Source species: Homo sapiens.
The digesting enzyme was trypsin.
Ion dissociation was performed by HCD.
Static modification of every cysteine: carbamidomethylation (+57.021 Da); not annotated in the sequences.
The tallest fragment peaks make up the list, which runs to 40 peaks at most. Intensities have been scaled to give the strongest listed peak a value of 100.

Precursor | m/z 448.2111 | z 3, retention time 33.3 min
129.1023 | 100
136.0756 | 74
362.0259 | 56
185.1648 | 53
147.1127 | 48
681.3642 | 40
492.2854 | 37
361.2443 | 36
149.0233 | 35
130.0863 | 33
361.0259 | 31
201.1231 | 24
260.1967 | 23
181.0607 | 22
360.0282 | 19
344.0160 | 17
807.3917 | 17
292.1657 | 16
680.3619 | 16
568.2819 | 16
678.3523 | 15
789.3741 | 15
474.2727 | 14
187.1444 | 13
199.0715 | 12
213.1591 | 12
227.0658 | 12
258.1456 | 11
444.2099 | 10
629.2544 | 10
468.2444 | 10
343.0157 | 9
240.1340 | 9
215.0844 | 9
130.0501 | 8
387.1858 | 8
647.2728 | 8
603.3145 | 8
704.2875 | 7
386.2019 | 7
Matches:
#1 Q[Deamidated]DYKEGEMTLK [99%]
Molecular formula: C57H91N13O22S; Monoisotopic mass: 1341.6122 Da; Mass error: -0.6 ppm; Share of listed intensity explained: 51%; Cleavages seen: 7 of 10
Peak labels:
* 147.1127 = y1
* 260.1967 = y2
* 361.2443 = y3
* 492.2854 = y4
* 678.3523 = y6
* 807.3917 = y7
* 468.2444 = y8++
* 129.1023 = y1-H2O
* 130.0863 = y1-NH3
* 474.2727 = y4-H2O
* 603.3145 = y5-H2O
* 789.3741 = y7-H2O
* 227.0658 = b2-H2O
* 647.2728 = b5-H2O
* 704.2875 = b6-H2O
* 444.2099 = internal-KEGE
* 136.0756 = immonium Y